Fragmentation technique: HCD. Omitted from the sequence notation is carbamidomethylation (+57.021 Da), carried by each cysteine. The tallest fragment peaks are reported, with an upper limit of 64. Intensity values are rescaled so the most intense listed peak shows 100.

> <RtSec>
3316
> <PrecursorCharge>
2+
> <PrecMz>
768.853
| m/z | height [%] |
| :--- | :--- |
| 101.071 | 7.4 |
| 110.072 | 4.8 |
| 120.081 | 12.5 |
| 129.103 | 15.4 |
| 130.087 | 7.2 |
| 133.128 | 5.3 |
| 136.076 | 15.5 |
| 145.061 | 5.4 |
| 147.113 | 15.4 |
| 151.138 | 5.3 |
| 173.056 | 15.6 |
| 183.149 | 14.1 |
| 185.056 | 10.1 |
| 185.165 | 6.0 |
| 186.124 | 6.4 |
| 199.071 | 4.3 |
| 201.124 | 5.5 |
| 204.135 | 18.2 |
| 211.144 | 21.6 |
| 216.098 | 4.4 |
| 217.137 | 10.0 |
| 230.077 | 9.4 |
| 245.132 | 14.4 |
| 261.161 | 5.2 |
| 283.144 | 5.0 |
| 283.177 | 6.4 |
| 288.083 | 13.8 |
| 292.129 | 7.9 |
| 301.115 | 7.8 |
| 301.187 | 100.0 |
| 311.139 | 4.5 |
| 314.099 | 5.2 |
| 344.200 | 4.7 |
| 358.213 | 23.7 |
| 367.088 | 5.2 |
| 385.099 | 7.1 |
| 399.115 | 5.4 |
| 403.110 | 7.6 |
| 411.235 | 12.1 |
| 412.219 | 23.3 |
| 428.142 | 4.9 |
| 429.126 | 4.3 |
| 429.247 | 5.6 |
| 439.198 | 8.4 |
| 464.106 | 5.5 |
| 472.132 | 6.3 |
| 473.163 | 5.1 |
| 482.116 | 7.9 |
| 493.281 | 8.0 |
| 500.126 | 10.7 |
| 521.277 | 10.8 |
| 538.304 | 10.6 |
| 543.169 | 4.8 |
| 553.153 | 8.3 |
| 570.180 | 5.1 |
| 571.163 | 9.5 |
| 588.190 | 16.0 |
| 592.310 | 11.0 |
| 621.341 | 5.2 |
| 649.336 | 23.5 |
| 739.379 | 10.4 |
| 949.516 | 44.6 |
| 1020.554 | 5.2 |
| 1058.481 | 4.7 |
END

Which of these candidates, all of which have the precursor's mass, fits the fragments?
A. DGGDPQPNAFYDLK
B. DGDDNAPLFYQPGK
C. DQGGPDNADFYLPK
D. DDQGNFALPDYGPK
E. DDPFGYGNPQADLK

(B)
Series b and y, matched ions: 3 for A, 12 for B, 2 for C, 2 for D and 1 for E.

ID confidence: confident, 99%
Ion assignments:
- y3, 301.187
- y8, 949.516
- internal PLF, 358.213
- internal PLFYQ, 649.336
- y4-NH3, 412.219
- internal PL, 211.144
- y2, 204.135
- b6, 588.190
- b2, 173.056
- imm Y, 136.076
- y1, 147.113
- y1-H2O, 129.103
- internal PL-CO, 183.149
- b3, 288.083
- imm F, 120.081
- y4-H2O, 411.235
- y5, 592.310
- internal PLFY, 521.277
- b5-NH3, 500.126
- y6, 739.379
- b6-NH3, 571.163
- internal DN, 230.077
- internal FYQ, 439.198
- internal YQ, 292.129
- internal DNA, 301.115
- b4, 403.110
- imm Q, 101.071
- y1-NH3, 130.087
- b4-H2O, 385.099
- y3-H2O, 283.177
- y2-H2O, 186.124
- y4, 429.247
- a2, 145.061
- y9, 1020.554
- internal LF, 261.161
- b6-H2O, 570.180
- internal FY-CO, 283.144
- internal FY, 311.139